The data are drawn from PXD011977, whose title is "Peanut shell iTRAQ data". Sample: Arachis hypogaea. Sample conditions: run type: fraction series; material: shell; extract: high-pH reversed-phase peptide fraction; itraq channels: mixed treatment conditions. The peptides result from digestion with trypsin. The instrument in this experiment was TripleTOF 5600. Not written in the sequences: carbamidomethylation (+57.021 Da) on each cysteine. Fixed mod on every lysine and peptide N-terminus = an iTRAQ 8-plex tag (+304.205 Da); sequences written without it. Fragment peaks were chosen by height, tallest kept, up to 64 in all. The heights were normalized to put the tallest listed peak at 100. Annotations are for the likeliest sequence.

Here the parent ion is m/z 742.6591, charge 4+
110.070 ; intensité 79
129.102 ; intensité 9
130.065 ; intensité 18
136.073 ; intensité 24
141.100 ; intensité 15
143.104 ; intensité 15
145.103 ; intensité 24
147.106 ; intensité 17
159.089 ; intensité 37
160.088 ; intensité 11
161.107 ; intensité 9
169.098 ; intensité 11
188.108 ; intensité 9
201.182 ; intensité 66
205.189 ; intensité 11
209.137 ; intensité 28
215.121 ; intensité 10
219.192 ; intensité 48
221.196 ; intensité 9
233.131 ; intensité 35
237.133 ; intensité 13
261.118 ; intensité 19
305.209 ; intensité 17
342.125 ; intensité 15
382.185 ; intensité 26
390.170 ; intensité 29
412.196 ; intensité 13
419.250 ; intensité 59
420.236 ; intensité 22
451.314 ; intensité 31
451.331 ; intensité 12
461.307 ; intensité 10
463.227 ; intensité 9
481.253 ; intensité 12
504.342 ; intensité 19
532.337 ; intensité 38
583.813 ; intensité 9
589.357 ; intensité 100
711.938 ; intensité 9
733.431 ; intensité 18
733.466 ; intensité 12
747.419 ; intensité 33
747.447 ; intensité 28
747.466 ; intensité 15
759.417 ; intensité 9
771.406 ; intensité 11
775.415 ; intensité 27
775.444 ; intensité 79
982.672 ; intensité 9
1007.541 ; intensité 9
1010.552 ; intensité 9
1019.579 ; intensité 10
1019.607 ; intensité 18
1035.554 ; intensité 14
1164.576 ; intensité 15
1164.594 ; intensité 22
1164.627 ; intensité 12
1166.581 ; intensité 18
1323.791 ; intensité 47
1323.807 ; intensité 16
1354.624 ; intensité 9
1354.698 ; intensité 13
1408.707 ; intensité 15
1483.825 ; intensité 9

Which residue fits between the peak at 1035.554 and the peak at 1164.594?
The distance between the peaks is 129.040, which fits the residue mass of glutamate (E), 129.043.

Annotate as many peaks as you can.
y1 +K 451.314, y3 +VK 982.672, y6 +PED 1323.807, y7++ +V 711.938, b1 +N 419.250, b2 +L 532.337, b3 +G 589.357, b4 +W 775.444, b6 +PY 1035.554, b7 +E 1164.594, b9 +PF 1408.707, a2 504.342, PED internal 342.125, PFH internal 382.185, HVPE internal 463.227, PFHV internal 481.253, immonium H 110.070, immonium Y 136.073, immonium W 159.089, tag ion 305.209

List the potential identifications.
NLGWPYEPFHVPEDVKK
Chance of being right: 0.99
Not ruled out: none found